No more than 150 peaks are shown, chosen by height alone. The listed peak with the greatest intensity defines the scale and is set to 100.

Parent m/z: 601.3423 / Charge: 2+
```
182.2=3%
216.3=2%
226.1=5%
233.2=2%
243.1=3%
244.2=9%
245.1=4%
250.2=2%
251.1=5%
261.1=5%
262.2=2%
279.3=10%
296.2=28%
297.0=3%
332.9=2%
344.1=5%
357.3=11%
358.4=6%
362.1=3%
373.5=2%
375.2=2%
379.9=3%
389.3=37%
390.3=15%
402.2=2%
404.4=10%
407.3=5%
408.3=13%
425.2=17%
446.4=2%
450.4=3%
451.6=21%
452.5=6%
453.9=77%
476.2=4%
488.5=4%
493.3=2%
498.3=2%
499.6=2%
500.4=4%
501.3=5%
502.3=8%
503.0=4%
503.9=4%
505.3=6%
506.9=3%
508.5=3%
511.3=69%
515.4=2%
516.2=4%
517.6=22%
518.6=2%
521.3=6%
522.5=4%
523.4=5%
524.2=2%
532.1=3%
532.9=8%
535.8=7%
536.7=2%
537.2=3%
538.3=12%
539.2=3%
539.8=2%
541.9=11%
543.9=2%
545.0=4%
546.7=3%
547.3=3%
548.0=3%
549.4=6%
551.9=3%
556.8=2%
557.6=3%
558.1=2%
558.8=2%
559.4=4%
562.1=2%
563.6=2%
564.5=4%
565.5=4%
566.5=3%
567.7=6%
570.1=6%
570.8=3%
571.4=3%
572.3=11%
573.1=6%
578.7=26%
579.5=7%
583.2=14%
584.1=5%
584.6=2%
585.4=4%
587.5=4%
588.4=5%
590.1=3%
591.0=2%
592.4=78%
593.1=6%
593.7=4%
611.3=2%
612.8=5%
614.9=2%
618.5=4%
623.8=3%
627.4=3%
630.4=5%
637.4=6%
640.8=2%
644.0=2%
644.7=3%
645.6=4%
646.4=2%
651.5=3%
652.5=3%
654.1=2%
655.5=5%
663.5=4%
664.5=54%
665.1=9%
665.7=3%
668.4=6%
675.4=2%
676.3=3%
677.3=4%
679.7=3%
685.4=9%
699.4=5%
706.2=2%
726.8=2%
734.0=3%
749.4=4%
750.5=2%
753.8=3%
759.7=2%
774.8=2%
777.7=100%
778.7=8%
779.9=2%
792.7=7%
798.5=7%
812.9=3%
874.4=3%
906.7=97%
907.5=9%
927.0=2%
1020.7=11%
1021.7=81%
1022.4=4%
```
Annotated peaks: 182.2 (y1 +Y); 296.2 (y2 +N); 425.2 (y3 +E); 538.3 (y4 +L); 685.4 (y5 +F); 798.5 (y6 +I); 404.4 (b1 +[+304.2071]-V); 517.6 (b2 +I); 664.5 (b3 +F); 777.7 (b4 +L); 906.7 (b5 +E); 1020.7 (b6 +N); 408.3 (y3-NH3); 592.4 (precursor-H2O++); 518.6 (b2 iso1); 539.2 (y4 iso1); 778.7 (b4 iso1); 907.5 (b5 iso1)
Likeliest peptide: [+304.2071]-VIFLENY 0.99
PTMs: a TMTpro tag on the N-terminus; Error: -1.2 ppm; Bonds covered: 6 of 6; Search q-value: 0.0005; Cleavage: one end was not made by the enzyme

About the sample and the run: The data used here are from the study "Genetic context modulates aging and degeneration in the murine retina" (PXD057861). Taxonomy: Mus musculus. Digestion: trypsin. Fragmentation: CID; instrument: Orbitrap Eclipse. The fragment scans are low resolution (about ±0.5 m/z).